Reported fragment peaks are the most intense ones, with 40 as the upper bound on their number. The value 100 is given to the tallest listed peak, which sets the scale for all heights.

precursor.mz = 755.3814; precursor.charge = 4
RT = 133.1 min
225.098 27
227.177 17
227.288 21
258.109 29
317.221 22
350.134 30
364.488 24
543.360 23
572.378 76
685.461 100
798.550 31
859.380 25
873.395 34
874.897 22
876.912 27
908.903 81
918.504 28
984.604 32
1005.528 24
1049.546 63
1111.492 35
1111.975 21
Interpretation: M[Oxidation]M[Oxidation]VMHAINREEIEEAFAGEIIALAGLK (less likely); else M[Oxidation]MVM[Oxidation]HAINREEIEEAFAGEIIALAGLK (less likely); else MM[Oxidation]VM[Oxidation]HAINREEIEEAFAGEIIALAGLK (less likely)
These differ only in where the modification sits.
Species: Paracoccus denitrificans
Observed mass: 3017.496 Da
Peak labels under the best match: 317.221 = y3, 572.378 = y6, 685.461 = y7, 798.550 = y8, 984.604 = y10, 873.395 = b14 2+, 908.903 = b15 2+, 227.177 = internal II, 258.109 = internal AGE

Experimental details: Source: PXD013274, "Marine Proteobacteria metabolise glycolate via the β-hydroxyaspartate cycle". Species sampled: Paracoccus denitrificans PD1222. Digestion enzyme: trypsin. The mass spectrometer used for acquisition was Q Exactive.